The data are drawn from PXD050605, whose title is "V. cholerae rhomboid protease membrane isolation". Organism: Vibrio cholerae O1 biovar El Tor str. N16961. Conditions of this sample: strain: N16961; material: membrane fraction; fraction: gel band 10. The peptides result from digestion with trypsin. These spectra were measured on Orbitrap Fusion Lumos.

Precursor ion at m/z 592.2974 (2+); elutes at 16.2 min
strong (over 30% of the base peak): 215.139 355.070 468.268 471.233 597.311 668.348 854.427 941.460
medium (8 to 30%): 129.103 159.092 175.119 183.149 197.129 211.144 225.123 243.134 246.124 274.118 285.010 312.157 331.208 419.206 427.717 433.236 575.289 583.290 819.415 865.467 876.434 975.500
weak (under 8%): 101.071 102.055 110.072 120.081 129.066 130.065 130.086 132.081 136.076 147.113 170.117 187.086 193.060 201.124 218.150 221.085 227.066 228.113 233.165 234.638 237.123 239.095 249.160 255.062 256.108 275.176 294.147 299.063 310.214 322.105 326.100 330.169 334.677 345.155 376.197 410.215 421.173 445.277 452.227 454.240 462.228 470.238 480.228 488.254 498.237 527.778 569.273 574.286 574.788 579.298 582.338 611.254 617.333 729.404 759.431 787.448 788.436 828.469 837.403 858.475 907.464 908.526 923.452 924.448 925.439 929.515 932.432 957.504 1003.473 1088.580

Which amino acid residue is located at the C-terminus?
R = arginine.

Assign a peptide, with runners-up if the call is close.
EISWAEHGVR (very strong)

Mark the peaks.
[(102.06, "a_1+"), (110.07, "Imm-H"), (159.09, "Imm-W"), (175.12, "y_1+"), (201.12, "internal-IS"), (215.14, "a_2+"), (225.12, "b_2-H2O+"), (243.13, "b_2+"), (246.12, "internal-SW-CO"), (256.11, "internal-SW-H2O"), (274.12, "internal-SW"), (312.16, "b_3-H2O+"), (330.17, "b_3+"), (331.21, "y_3+"), (334.68, "y_6++"), (345.16, "internal-SWA"), (419.21, "y_7-NH3++"), (427.72, "y_7++"), (462.23, "y_8-H2O++"), (468.27, "y_4+"), (471.23, "y_8++"), (498.24, "b_4-H2O+"), (527.78, "y_9++"), (569.27, "b_5-H2O+"), (579.30, "y_5-H2O+"), (583.29, "prec-H2O++"), (597.31, "y_5+"), (668.35, "y_6+"), (837.40, "y_7-NH3+"), (854.43, "y_7+"), (923.45, "y_8-H2O+"), (941.46, "y_8+")]

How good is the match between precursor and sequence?
theoretical_mz=592.2964; error=+1.8 ppm.